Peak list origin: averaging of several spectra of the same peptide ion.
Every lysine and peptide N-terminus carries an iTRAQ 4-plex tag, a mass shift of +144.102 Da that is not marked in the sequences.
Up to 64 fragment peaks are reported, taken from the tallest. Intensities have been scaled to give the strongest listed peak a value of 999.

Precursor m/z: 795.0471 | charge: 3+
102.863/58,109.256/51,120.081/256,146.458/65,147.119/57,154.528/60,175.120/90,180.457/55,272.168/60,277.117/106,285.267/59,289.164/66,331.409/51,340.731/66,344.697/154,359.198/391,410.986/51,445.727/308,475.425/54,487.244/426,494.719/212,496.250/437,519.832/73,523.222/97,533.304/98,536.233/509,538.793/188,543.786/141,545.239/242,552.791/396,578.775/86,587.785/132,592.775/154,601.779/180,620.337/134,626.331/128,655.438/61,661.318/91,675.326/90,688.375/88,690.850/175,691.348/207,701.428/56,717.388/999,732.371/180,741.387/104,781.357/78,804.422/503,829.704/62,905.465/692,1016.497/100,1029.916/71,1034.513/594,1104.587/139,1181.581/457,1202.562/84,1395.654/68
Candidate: S(ph)KSDSDTLFETSPSSVATR
Confidence: 70%
Other candidates: SKS(ph)DSDTLFETSPSSVATR (prob. 25%)
Too few site-determining ions to place the modification firmly.
Labelled peaks (top candidate): 717.388 y7, 905.465 y9, 1034.513 y10, 536.233 b7-H2O^2+, 804.422 y8, 1181.581 y11, 496.250 b7-H3PO4^2+, 552.791 b8-H3PO4^2+, 359.198 y7^2+, 445.727 b6-H3PO4^2+, 120.081 imm. F, 545.239 b7^2+, 494.719 b6^2+, 691.348 y18^3+, 601.779 b8^2+, 690.850 b10-H3PO4^2+, 344.697 b4-H3PO4^2+, 592.775 b8-H2O^2+, 1104.587 b8-H3PO4, 620.337 y6, 626.331 b9-H3PO4^2+, 277.117 internal-FE, 1016.497 y10-H2O, 533.304 y5, 175.120 y1, 1202.562 b8, 781.357 b11-H2O^2+

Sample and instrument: The sample was sourced from Mus musculus. Fragmentation type: HCD.